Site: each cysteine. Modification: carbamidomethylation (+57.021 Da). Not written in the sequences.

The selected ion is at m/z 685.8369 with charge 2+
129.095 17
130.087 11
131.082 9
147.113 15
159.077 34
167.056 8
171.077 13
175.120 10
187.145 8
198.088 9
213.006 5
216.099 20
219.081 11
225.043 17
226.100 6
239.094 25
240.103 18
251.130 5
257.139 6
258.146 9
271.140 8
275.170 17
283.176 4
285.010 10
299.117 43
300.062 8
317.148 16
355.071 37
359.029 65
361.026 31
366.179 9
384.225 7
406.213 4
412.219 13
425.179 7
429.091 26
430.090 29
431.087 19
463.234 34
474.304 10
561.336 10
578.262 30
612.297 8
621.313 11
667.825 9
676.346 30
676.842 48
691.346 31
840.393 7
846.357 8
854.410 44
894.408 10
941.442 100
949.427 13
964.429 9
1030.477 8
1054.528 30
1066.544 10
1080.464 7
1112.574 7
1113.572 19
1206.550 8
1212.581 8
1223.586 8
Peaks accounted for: 147.113 = y1; 275.170 = y3; 406.213 = y4; 463.234 = y5; 578.262 = y6; 691.346 = y7; 854.410 = y8; 941.442 = y9; 1054.528 = y10; 159.077 = b2; 216.099 = b3; 317.148 = b4; 130.087 = y1-NH3; 258.146 = y3-NH3; 198.088 = b3-H2O; 412.219 = b5-H2O; 1206.550 = b13-H2O; 131.082 = a2
Proposed peptides:
- TGGTLSYIDGMGAK	confident
Modified residues: none
Species: Brucella abortus
Neutral mass: 1369.659 Da
Peptide ends: one end was not made by the enzyme
Order not shown by the fragments: T1-G2, G12-A13

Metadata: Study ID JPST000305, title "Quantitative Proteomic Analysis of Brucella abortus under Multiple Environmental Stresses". Sample species: Brucella abortus. Sample conditions: strain: 104-M; material: cells. The proteins underwent trypsin digestion. What were the spectra measured on? Q Exactive.